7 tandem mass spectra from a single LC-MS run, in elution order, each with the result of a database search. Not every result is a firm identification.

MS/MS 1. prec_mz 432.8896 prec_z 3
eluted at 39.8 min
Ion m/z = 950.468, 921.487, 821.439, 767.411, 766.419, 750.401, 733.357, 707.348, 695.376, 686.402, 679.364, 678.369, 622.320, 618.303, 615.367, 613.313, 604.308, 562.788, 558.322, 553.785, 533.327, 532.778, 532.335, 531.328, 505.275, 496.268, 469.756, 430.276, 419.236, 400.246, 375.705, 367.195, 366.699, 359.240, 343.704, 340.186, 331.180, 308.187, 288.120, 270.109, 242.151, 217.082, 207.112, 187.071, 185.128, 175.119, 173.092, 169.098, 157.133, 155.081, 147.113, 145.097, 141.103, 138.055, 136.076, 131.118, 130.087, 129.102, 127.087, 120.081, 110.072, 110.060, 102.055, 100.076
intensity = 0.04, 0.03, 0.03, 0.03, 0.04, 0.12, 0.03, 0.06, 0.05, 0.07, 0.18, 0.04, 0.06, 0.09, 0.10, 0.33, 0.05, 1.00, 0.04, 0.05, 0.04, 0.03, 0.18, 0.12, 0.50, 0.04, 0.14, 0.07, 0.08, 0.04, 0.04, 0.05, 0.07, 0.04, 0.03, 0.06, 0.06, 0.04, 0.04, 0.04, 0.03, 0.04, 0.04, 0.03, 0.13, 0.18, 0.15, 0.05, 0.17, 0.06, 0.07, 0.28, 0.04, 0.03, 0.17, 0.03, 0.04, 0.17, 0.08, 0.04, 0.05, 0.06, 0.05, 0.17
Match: ATDATLTRYER
Probability: 0.99
Intensity explained: 53%
Order taken from the database: L6-E10
Annotated peaks: 562.788 -> y9^2+ | 505.275 -> y8^2+ | 613.313 -> y10^2+ | 145.097 -> a2 | 175.119 -> y1 | 136.076 -> immonium Y | 173.092 -> b2 | 469.756 -> y7^2+ | 419.236 -> y6^2+ | 155.081 -> b2-H2O | 707.348 -> y5-NH3 | 604.308 -> y10-H2O^2+ | 553.785 -> y9-H2O^2+ | 102.055 -> immonium E | 288.120 -> b3 | 217.082 -> int TD | 270.109 -> b3-H2O | 496.268 -> y8-H2O^2+ | 187.071 -> int DA | 921.487 -> y7-NH3

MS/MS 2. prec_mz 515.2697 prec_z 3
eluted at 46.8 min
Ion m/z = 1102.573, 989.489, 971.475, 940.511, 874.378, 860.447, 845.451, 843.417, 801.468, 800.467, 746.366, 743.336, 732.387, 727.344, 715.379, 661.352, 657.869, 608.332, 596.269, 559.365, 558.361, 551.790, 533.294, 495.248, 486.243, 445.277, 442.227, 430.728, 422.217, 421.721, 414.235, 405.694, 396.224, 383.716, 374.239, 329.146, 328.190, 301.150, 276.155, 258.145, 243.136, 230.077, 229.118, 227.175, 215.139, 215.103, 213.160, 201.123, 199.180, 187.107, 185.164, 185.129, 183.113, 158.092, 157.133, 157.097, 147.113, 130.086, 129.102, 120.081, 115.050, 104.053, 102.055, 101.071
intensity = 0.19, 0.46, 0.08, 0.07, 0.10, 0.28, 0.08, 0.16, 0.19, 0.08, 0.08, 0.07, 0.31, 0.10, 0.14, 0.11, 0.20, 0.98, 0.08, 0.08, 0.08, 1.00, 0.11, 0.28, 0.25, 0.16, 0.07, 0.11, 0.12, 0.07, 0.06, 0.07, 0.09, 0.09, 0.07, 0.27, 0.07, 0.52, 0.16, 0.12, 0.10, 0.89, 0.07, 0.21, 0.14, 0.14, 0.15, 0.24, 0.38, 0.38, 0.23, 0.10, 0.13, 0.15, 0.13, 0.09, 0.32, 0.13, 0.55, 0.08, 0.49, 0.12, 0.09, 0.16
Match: GGDVILEQAQKEEK
Probability: 0.99
Intensity explained: 80%
Order taken from the database: K11-E12
Annotated peaks: 551.790 -> y9^2+ | 608.332 -> y10^2+ | 230.077 -> b3 | 129.102 -> y1-H2O | 301.150 -> a4 | 115.050 -> b2 | 989.489 -> y8 | 187.107 -> int DV-CO | 199.180 -> int IL-CO | 147.113 -> y1 | 732.387 -> y6 | 860.447 -> y7 | 495.248 -> y8^2+ | 329.146 -> b4 | 486.243 -> y8-H2O^2+ | 185.164 -> int VI-CO | 227.175 -> int IL | 657.869 -> y11^2+ | 1102.573 -> y9 | 276.155 -> y2 | 101.071 -> immonium Q | 843.417 -> y7-NH3 | 213.160 -> int VI | 215.139 -> int LE-CO | 215.103 -> int DV | 715.379 -> y12^2+ | 130.086 -> y1-NH3 | 422.217 -> y7-NH3^2+ | 258.145 -> y2-H2O | 430.728 -> y7^2+ | 661.352 -> y5 | 533.294 -> y4 | 243.136 -> int LE | 102.055 -> immonium E | 971.475 -> y8-H2O | 442.227 -> b5 | 421.721 -> y7-H2O^2+ | 414.235 -> a5

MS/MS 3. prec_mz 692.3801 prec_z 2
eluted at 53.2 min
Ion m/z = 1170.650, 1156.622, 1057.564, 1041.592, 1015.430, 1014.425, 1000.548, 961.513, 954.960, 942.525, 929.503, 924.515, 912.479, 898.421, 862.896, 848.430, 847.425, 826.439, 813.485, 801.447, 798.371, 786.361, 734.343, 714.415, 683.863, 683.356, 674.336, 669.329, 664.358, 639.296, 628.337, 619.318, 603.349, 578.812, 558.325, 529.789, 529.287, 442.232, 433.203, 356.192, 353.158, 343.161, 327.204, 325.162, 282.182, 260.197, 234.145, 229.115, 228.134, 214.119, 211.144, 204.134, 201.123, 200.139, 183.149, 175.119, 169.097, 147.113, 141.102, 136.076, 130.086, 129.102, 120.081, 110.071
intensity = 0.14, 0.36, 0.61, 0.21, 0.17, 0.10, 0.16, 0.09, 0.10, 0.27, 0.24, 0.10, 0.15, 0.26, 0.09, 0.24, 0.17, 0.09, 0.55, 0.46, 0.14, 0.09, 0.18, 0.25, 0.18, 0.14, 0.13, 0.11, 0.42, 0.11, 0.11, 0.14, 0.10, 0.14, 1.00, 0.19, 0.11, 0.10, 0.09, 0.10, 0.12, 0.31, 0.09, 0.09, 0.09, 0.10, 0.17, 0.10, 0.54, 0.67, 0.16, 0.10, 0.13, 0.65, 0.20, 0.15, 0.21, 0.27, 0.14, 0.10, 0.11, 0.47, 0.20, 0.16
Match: VNLGAQSGVPSNIK
Probability: 0.99
Intensity explained: 37%
Order taken from the database: V1-N2, G8-V9, P10-N12
Annotated peaks: 558.325 -> y5 | 214.119 -> b2 | 1057.564 -> y11 | 129.102 -> y1-H2O | 801.447 -> y8 | 147.113 -> y1 | 714.415 -> y7 | 929.503 -> y9 | 1000.548 -> y10 | 912.479 -> y9-NH3 | 1170.650 -> y12 | 130.086 -> y1-NH3 | 529.287 -> y11^2+ | 356.192 -> int NLGA | 260.197 -> y2 | 327.204 -> b3 | 826.439 -> b9
Another precursor seems to contribute: ASGHVDAFNDPLIDNRDSK, 3+, precursor 691.00. Ions: 234.145 -> y2 | 353.158 -> b4 | 619.318 -> y5 | 734.343 -> y6 | 847.425 -> y7 | 1014.425 -> b10

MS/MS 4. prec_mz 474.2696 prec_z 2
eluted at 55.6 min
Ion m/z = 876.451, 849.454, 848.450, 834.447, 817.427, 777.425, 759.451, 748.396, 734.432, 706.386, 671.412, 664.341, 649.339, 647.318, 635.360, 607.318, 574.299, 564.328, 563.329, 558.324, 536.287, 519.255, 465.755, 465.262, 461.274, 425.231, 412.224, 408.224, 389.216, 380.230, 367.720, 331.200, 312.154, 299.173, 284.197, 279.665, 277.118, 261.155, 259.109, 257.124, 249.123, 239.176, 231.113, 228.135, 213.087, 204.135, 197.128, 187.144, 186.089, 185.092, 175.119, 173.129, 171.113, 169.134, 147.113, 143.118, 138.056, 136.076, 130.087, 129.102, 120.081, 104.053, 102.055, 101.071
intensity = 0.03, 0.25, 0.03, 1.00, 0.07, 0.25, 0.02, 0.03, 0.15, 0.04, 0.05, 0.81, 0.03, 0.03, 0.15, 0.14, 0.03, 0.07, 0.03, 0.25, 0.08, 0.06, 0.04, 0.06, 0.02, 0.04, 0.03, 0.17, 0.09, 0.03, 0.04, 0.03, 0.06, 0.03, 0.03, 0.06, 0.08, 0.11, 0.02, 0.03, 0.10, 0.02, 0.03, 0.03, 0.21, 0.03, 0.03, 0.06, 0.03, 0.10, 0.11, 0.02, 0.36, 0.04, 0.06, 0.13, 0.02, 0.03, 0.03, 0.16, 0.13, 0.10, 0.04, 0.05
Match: IGLGAQFGGK
Probability: 0.99
Intensity explained: 61%
Order taken from the database: none
Annotated peaks: 834.447 -> y9 | 664.341 -> y7 | 171.113 -> b2 | 777.425 -> y8 | 408.224 -> y4 | 129.102 -> y1-H2O | 607.318 -> y6 | 143.118 -> a2 | 120.081 -> immonium F | 261.155 -> y3 | 389.216 -> y8^2+ | 536.287 -> y5 | 817.427 -> y9-NH3 | 519.255 -> y5-NH3 | 147.113 -> y1 | 465.262 -> prec-H2O^2+ | 101.071 -> immonium Q | 465.755 -> prec-NH3^2+ | 204.135 -> y2 | 257.124 -> int GAQ | 228.135 -> int GLG | 284.197 -> b3 | 647.318 -> y7-NH3 | 299.173 -> int GLGA | 130.087 -> y1-NH3

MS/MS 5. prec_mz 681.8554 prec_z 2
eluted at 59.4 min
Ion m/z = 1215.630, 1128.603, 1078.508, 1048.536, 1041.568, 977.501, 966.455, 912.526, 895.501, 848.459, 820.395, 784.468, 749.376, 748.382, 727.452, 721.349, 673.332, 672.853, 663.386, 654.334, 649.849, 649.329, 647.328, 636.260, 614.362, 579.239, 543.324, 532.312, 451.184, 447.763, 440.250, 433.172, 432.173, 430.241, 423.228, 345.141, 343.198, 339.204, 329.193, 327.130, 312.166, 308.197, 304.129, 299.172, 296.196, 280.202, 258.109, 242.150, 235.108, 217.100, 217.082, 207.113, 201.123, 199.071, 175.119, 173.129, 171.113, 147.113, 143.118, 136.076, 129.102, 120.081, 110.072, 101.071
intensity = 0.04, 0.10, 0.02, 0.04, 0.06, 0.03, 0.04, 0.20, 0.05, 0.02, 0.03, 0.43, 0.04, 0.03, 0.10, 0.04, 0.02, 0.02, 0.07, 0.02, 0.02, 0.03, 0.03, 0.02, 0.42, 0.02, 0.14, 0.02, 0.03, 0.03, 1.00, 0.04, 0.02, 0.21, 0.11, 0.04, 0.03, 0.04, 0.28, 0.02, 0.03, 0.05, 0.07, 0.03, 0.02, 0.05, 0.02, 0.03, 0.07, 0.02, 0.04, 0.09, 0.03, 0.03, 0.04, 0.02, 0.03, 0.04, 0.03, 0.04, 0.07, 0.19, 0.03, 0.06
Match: FSSEQGIALTPGR
Probability: 0.99
Intensity explained: 59%
Order taken from the database: P11-G12
Annotated peaks: 784.468 -> y8 | 614.362 -> y6 | 329.193 -> y3 | 430.241 -> y4 | 912.526 -> y9 | 120.081 -> immonium F | 543.324 -> y5 | 727.452 -> y7 | 1128.603 -> y11 | 207.113 -> a2 | 304.129 -> b3-H2O | 235.108 -> b2 | 1041.568 -> y10 | 101.071 -> immonium Q | 895.501 -> y9-NH3 | 217.082 -> int SE | 1215.630 -> y12 | 175.119 -> y1 | 433.172 -> b4-H2O | 345.141 -> int SEQ | 299.172 -> y6-NH3^2+ | 242.150 -> int GIA | 312.166 -> y3-NH3 | 447.763 -> y9-H2O^2+ | 199.071 -> int SE-H2O | 451.184 -> b4 | 171.113 -> int GI | 143.118 -> int GI-CO | 672.853 -> prec-H2O^2+ | 327.130 -> int SEQ-H2O | 579.239 -> b5 | 258.109 -> int EQ | 636.260 -> b6 | 432.173 -> int SSEQ

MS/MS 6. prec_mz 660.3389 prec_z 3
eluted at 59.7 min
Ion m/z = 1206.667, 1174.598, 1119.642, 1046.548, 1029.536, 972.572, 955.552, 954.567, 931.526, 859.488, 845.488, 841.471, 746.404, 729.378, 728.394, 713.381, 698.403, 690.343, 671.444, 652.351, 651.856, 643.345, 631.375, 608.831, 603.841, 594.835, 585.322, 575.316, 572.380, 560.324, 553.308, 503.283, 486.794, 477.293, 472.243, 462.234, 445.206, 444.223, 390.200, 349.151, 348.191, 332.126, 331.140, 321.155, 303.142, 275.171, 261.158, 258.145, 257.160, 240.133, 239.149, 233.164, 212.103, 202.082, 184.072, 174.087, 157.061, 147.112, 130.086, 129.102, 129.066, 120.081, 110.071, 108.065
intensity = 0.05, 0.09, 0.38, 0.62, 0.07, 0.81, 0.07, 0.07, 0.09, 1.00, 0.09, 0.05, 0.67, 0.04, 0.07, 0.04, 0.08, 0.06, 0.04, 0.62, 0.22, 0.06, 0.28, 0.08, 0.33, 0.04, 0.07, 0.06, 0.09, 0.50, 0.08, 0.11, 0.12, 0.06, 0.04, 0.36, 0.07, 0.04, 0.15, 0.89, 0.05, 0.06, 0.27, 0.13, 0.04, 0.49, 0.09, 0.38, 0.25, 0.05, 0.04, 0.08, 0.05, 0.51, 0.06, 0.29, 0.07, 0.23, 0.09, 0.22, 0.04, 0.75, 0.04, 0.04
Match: EAWGHTQESPNAVILAQK
Probability: 0.45
Lower-ranked matches: EAWGHTQESPNAVILQAK - 0.30; another sequence or form - 0.25
The order of two neighbouring residues is in doubt.
Annotated peaks for the first candidate: 275.171 -> y2 | 258.145 -> y2-NH3 | 257.160 -> y2-H2O | 147.112 -> y1 | 129.102 -> y1-H2O | 130.086 -> y1-NH3 | 572.380 -> y5 | 477.293 -> y9^2+ | 671.444 -> y6 | 110.071 -> immonium H
Another precursor seems to contribute: NSFLLDKIDQK, 2+, precursor 660.86. Ions: 202.082 -> b2 | 349.151 -> b3 | 390.200 -> y3 | 462.234 -> b4 | 503.283 -> y4 | 575.316 -> b5 | 631.375 -> y5 | 690.343 -> b6 | 746.404 -> y6 | 859.488 -> y7 | 931.526 -> b8 | 972.572 -> y8 | 1046.548 -> b9 | 1119.642 -> y9 | 1206.667 -> y10

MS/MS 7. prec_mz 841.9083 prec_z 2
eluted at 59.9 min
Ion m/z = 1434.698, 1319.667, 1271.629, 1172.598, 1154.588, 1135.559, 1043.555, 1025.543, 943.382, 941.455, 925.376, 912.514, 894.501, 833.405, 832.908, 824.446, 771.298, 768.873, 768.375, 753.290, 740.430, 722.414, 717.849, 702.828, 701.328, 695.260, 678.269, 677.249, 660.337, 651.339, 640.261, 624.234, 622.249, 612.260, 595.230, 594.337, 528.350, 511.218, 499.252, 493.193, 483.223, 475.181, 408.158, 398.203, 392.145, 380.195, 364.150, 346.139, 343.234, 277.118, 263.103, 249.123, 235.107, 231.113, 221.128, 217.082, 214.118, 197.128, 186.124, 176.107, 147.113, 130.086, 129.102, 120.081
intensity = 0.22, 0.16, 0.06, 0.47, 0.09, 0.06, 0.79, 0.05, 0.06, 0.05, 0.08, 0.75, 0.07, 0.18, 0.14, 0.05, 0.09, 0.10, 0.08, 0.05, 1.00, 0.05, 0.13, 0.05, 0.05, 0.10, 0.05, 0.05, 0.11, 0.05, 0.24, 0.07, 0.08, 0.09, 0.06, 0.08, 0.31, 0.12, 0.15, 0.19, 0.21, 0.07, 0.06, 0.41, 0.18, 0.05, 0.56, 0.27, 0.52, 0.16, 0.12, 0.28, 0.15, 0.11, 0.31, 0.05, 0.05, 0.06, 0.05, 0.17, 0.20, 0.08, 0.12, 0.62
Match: FTDFEMATPDGKPVK
Probability: 0.99
Intensity explained: 89%
Order taken from the database: A7-T8, P9-D10, G11-K12, P13-V14
Annotated peaks: 740.430 -> y7 | 1043.555 -> y10 | 912.514 -> y9 | 120.081 -> immonium F | 364.150 -> b3 | 343.234 -> y3 | 1172.598 -> y11 | 398.203 -> int PDGK | 221.128 -> a2 | 528.350 -> y5 | 249.123 -> b2 | 346.139 -> b3-H2O | 640.261 -> b5 | 1434.698 -> y13 | 483.223 -> a4 | 147.113 -> y1 | 493.193 -> int TDFE | 392.145 -> int DFE | 833.405 -> prec-H2O^2+ 13C | 1319.667 -> y12 | 277.118 -> int FE | 235.107 -> int DF-CO | 832.908 -> prec-H2O^2+ | 717.849 -> y13^2+ | 129.102 -> y1-H2O | 263.103 -> int DF | 511.218 -> b4 | 660.337 -> y12^2+ | 231.113 -> b2-H2O | 768.873 -> y14^2+ 13C | 771.298 -> b6 | 1154.588 -> y11-H2O | 622.249 -> b5-H2O | 925.376 -> b8-H2O | 768.375 -> y14^2+ | 130.086 -> y1-NH3 | 894.501 -> y9-H2O | 943.382 -> b8 | 408.158 -> int FEM | 197.128 -> int PV | 1025.543 -> y10-H2O | 722.414 -> y7-H2O | 186.124 -> int GK | 753.290 -> b6-H2O | 824.446 -> y8-NH3 | 217.082 -> int TD

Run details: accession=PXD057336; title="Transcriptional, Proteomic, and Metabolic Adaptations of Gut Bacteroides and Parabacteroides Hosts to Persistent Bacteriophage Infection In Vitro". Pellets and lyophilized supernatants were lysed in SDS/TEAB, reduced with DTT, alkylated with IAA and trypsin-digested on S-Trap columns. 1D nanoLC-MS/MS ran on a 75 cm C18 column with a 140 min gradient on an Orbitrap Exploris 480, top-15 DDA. The protease here was trypsin. Recorded with HCD fragmentation (instrument: Orbitrap Exploris 480).